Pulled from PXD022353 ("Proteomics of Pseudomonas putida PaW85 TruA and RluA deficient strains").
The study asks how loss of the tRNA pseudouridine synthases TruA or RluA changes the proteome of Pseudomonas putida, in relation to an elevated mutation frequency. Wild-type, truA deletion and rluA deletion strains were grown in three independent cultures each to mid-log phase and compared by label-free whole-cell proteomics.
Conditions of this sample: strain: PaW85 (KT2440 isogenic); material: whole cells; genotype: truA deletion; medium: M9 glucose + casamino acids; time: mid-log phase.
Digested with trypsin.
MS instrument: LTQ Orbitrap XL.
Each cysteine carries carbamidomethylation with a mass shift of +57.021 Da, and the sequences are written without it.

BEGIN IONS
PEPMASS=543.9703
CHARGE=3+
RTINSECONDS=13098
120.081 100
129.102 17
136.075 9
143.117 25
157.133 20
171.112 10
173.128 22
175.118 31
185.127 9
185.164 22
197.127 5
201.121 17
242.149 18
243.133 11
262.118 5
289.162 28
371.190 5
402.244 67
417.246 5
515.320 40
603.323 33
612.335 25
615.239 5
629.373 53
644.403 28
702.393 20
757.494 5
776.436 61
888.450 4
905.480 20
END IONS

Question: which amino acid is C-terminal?
It is arginine (R).

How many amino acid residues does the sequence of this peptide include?
14 amino acid residues.

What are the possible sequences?
LAGIEQLEFNLINR (high, 99%)

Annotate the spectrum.
* 175.118 = y1
* 289.162 = y2
* 402.244 = y3
* 515.320 = y4
* 629.373 = y5
* 776.436 = y6
* 905.480 = y7
* 185.127 = b2
* 242.149 = b3
* 612.335 = b6
* 888.450 = y7-NH3
* 157.133 = a2
* 143.117 = internal GI-CO
* 171.112 = internal GI
* 243.133 = internal IE
* 262.118 = internal FN
* 371.190 = internal IEQ
* 120.081 = Imm-F

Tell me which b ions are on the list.
b2, b3 and b6.

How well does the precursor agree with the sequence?
Compared with the calculated m/z (543.9701), the error amounts to +0.3 ppm.

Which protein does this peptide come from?
P-type Zn(2+) transporter (cadA-III, Q88CP1), residues 77 to 90.

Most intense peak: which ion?
m/z: 120.081 | Ion: Imm-F | Description: the immonium ion of phenylalanine